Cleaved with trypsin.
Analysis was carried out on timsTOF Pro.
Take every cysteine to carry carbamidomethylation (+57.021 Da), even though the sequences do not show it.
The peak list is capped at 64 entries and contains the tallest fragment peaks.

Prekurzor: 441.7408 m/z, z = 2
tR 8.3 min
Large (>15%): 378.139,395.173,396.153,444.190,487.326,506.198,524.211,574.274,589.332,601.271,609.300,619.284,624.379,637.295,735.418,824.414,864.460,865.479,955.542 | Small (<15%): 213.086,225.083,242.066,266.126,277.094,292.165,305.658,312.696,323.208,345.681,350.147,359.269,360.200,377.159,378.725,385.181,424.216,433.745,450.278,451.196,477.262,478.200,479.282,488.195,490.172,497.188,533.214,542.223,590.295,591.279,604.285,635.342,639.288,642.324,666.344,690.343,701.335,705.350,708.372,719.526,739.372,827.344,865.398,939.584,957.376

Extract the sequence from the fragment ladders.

The precursor appears at m/z 441.7408 with charge 2+; its neutral mass is 881.467 Da.

Here is the y series, read from the C-terminus and starting from water plus a proton (19.018):
y ion 359.269: +340.251 = a gap, not read here
y ion 487.326: +128.057 = Q
y ion 624.379: +137.053 = H
Beyond the last y ion, up to the whole peptide (MH+): 258.10 = a gap consistent with E + E

b ions in order from the N-terminus, measured from a proton (1.007):
b ion 396.153: +395.146 = a gap, not read here
b ion 524.211: +128.058 = Q
b ion 637.295: +113.084 = L/I
Mass difference, last b ion to MH+ minus H2O: 227.17 = a gap, perhaps K + V

What the steps support is [gap 258.10]HQL[gap 227.17]; they leave the rest open. Each L may be isoleucine.

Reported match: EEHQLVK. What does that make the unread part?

The gap of 258.10 is EE, calculated 258.085.
The gap of 227.17 is VK, calculated 227.163.
Its calculated mass is 881.461 Da, and the precursor gives 881.467.

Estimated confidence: high, 95%
Marked peaks: 266.126 is int HQ, 312.696 is y5 2+, 359.269 is y3, 378.139 is b3-H2O, 396.153 is b3, 487.326 is y4, 506.198 is b4-H2O, 524.211 is b4, 609.300 is a5, 619.284 is b5-H2O, 624.379 is y5, 637.295 is b5, 735.418 is y6-H2O